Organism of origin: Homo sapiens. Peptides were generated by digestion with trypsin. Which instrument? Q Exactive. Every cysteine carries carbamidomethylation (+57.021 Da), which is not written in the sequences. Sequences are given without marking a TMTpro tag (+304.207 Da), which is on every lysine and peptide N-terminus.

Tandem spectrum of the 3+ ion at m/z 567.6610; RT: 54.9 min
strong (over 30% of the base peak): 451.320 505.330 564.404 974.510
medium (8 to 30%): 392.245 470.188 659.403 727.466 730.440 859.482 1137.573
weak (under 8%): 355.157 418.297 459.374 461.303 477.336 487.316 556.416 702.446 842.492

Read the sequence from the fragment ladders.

Precursor at m/z 567.6610 and 3+, hence neutral mass 1699.961 Da.

For the y series, read from the C-terminus and start from water plus a proton (19.018):
y1 451.320: +432.302 = K(+304.21)
y2 564.404: +113.084 = L/I
y3 727.466: +163.062 = Y
y4 842.492: +115.026 = D
The gap from the last y ion to the whole peptide (MH+) is 858.48, which corresponds to a stretch that the mass alone does not identify

Take a proton (1.007) as the start and read the b series from the N-terminus:
b1 392.245: +391.238 = S with the terminal +304.21
b2 505.330: +113.085 = L/I
b4 659.403: +154.073 = a mass that would fit G + P
b5 730.440: +71.037 = A
b6 859.482: +129.042 = E
b7 974.510: +115.028 = D
b8 1137.573: +163.063 = Y
The whole peptide (MH+ - H2O) lies 545.38 above the last b ion, matching a mass that would fit K(+304.21) + L/I

Result: SL<gap 154.073>AEDYLK, incomplete where a mass is shown. Leu and Ile weigh the same, so both are written L.

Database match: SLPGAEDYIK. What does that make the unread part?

154.073 = PG (calculated 154.074)
Whole peptide: calculated 1699.964 Da, measured 1699.961.

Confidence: very strong, 99%
What each peak is:
m/z 392.245: b1
m/z 451.320: y1
m/z 470.188: PGAED internal
m/z 477.336: a2
m/z 487.316: b2-H2O
m/z 505.330: b2
m/z 564.404: y2
m/z 659.403: b4
m/z 702.446: a5
m/z 727.466: y3
m/z 730.440: b5
m/z 842.492: y4
m/z 859.482: b6
m/z 974.510: b7
m/z 1137.573: b8